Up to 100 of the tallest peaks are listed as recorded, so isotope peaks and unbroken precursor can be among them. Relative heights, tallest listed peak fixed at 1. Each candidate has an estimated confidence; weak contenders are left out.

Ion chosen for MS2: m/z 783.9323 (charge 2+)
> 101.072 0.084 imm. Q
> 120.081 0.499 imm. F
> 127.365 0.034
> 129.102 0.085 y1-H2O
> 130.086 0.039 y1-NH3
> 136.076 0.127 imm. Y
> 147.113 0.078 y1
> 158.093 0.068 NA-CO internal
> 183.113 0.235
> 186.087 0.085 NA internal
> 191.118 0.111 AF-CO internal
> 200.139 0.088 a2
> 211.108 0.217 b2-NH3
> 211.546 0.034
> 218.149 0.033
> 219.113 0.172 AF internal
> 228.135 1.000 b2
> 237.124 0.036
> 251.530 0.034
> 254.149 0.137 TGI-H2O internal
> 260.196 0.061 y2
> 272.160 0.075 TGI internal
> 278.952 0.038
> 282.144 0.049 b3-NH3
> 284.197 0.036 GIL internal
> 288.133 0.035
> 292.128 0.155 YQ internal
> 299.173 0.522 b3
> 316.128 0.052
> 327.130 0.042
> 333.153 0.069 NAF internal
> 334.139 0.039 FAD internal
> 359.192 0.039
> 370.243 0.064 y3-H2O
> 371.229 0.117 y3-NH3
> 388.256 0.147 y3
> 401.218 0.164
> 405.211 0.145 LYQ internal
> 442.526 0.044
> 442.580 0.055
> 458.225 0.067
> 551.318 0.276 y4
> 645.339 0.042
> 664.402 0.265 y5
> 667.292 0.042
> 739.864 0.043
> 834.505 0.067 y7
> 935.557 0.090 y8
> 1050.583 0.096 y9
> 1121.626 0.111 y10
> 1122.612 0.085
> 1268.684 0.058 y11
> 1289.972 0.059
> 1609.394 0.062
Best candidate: LNAFADTGILYQLK (99%)
Modified residues: none | Calculated mass: 1565.8453 Da | Mass error: +3.0 ppm | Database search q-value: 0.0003 | Order not fixed by the main ion series: L1-N2, G8-I9

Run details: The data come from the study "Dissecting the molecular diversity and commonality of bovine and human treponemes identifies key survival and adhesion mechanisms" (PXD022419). Recorded for this sample: material: cell pellet. Protease: trypsin. Instrument used: Q Exactive.